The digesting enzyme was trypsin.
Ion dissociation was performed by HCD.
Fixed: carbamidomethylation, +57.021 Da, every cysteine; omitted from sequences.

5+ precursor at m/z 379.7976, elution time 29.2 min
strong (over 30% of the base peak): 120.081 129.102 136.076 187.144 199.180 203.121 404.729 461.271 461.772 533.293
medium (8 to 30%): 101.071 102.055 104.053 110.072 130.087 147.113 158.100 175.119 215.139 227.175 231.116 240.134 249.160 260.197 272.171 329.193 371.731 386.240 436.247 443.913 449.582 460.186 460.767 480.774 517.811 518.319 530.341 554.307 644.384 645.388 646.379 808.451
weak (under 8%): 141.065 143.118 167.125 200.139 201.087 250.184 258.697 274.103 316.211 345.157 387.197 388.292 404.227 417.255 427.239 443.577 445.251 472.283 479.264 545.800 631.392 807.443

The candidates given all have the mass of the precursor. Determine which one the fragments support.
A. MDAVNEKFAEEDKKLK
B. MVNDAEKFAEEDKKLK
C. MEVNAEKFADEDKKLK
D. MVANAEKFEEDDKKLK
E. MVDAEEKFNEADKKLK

B, namely MVNDAEKFAEEDKKLK. The b and y ion matches total 8 for A, 12 for B, 5 for C, 7 for D and 6 for E.

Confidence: 99%
Matched peaks: 102.055 E immonium, 104.053 M immonium, 120.081 F immonium, 129.102 y1-H2O, 130.087 y1-NH3, 147.113 y1, 203.121 a2, 231.116 b2, 250.184 y4-NH3++, 258.697 y4++, 260.197 y2, 316.211 y5++, 345.157 b3, 371.731 y6-H2O++, 388.292 y3, 436.247 y7-H2O++, 445.251 y7++, 460.186 b4, 479.264 y12+++, 480.774 y8++, 554.307 y9++